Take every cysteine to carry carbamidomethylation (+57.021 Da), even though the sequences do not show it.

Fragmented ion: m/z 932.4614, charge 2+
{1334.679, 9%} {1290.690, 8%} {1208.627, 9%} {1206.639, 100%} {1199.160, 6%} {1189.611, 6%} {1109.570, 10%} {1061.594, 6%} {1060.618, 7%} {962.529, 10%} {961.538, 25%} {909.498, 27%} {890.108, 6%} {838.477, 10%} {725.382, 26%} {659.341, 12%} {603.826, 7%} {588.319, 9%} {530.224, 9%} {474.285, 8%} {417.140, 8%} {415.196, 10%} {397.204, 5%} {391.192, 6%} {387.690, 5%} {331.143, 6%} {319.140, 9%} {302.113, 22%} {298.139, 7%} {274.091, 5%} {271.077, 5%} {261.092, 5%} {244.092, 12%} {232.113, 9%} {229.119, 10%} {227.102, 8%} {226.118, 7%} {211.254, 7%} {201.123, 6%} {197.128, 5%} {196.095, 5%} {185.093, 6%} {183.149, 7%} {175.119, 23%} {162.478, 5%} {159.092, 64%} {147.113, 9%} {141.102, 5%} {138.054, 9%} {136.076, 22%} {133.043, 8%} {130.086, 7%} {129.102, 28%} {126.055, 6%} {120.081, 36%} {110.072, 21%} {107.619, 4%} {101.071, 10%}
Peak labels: 175.119 y_1 +R, 474.285 y_3 +WI, 588.319 y_4 +N, 725.382 y_5 +H, 838.477 y_6 +I, 909.498 y_7 +A, 1109.570 y_9 +AE, 1206.639 y_10 +P, 603.826 y_10++, 1334.679 y_11 +Q, 229.119 b_2 +IN(deam), 415.196 b_3 +W, 530.224 b_4 +D, 1189.611 y_10-NH3, 659.341 y_11-NH3++, 201.123 a_2, 226.118 int. QP, 244.092 int. DQ, 298.139 int. PAE, 302.113 int. N(deam)W, 417.140 int. N(deam)WD, 101.071 imm. Q, 110.072 imm. H, 159.092 imm. W
Proposed peptide: IN(deam)WDQPAEAIHNWIR
Confidence in the match: confident, 98%
Precursor mass error: +1.0 ppm | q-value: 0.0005 | Neutral mass: 1862.908 Da

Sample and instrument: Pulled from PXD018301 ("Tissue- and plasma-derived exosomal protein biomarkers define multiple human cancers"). Species listed for the study: Homo sapiens and Mus musculus. Sample conditions: material: exosomes from cell culture supernatant; extract: sequential ultracentrifugation, tryptic digest. Peptides were generated by digestion with trypsin. Fragmentation by HCD.